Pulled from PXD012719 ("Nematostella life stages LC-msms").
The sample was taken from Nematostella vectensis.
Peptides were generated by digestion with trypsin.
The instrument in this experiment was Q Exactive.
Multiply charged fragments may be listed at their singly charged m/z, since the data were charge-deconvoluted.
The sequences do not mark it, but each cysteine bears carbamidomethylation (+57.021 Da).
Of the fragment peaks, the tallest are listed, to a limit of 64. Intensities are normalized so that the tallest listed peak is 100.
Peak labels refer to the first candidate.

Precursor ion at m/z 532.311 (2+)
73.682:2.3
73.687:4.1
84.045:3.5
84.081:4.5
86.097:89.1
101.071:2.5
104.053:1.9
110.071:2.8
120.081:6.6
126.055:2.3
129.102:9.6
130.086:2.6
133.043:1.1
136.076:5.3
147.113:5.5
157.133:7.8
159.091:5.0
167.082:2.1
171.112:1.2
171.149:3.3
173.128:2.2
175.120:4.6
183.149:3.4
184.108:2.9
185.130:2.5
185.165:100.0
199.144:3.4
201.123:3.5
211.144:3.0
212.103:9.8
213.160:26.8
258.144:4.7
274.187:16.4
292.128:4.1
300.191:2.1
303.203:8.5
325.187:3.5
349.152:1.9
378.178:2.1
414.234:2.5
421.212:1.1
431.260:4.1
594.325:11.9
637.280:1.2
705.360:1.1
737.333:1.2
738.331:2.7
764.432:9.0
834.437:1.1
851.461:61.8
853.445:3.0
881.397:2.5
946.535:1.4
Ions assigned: 147.113 = y(1); 303.203 = y(3); 431.260 = y(4); 594.325 = y(5); 764.432 = y(7); 851.461 = y(8); 213.160 = b(2); 300.191 = b(3); 129.102 = y(1)-H2O; 130.086 = y(1)-NH3; 414.234 = y(4)-NH3; 834.437 = y(8)-NH3; 946.535 = y(9)-H2O; 185.165 = a(2); 171.112 = internal-GI; 173.128 = internal-IS-CO; 201.123 = internal-IS; 258.144 = internal-ISG; 292.128 = internal-YQ; 349.152 = internal-YQG; 84.045 = imm. Q-NH3; 84.081 = imm. K-NH3; 86.097 = imm. L/I; 101.071 = imm. Q; 136.076 = imm. Y
Peptide: VISGIYQGVK (secure)
Modifications: none
Elemental formula: C49H82N12O14
Explained intensity: 78%
Backbone bonds with an ion: 6 of 9
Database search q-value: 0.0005
Protein match: Ribonucleoside-diphosphate reductase (NEMVEDRAFT_v1g158066, A7RFW8)
Residues: 53-62
Species: Nematostella vectensis
Observed mass: 1062.607 Da
Residues the ladder does not order: V1-I2, G4-I5, G8-V9